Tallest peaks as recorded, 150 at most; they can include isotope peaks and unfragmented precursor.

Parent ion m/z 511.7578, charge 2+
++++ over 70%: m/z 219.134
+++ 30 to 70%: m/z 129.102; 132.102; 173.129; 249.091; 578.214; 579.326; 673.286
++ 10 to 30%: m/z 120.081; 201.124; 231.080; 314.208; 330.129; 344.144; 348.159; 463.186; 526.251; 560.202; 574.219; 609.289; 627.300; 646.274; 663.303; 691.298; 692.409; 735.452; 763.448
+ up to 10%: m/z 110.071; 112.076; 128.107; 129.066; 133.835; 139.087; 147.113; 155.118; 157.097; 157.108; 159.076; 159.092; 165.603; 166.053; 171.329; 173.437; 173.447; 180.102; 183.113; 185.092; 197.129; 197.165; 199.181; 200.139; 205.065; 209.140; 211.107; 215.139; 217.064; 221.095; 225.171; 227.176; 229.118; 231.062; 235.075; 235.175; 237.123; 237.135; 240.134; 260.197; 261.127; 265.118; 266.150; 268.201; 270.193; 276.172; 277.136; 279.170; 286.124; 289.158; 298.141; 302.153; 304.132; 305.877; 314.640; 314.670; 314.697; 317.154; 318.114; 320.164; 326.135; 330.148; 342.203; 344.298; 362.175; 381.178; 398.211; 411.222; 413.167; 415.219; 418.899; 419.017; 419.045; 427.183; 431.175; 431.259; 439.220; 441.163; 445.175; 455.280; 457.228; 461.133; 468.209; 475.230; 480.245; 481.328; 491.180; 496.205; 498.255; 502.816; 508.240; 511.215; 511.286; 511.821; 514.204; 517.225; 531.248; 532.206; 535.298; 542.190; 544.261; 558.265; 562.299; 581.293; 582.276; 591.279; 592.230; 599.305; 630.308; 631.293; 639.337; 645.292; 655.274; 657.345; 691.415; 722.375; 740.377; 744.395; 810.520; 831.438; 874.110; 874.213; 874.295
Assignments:
m/z 132.102: y1+
m/z 219.134: y2+
m/z 249.091: b2+
m/z 348.159: b3+
m/z 463.186: b4+
m/z 578.214: b5+
m/z 691.298: b6+
m/z 201.124: y2-H2O+
m/z 314.208: y3-H2O+
m/z 657.345: y6-H2O+
m/z 185.092: b2-CH4SO+
m/z 231.080: b2-H2O+
m/z 330.148: b3-H2O+
m/z 445.175: b4-H2O+
m/z 560.202: b5-H2O+
m/z 627.300: b6-CH4SO+
m/z 673.286: b6-H2O+
m/z 221.095: a2+
m/z 320.164: a3+
m/z 663.303: a6+
m/z 199.181: internal LL-CO
m/z 227.176: internal LL
m/z 229.118: internal DL
m/z 231.062: internal DD
m/z 330.129: internal VDD
m/z 342.203: internal DLL
m/z 344.144: internal DDL
m/z 431.175: internal TVDD
m/z 457.228: internal DDLL
Matches:
1. M[Oxidation]TVDDLLSL [near certain, 99%]
Modified residues: oxidation on M1; Monoisotopic mass: 1021.5002 Da; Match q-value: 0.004; Protein match: Liprin-beta-1 (PPFIBP1, Q86W92); Measured neutral mass: 1021.501 Da

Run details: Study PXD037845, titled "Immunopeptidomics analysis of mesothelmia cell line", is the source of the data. The sample is from Homo sapiens. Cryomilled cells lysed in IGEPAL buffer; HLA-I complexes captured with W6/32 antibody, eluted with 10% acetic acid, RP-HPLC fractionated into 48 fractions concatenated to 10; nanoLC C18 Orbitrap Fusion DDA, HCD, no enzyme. Digestion enzyme: none used. The measurements were made on Orbitrap Fusion.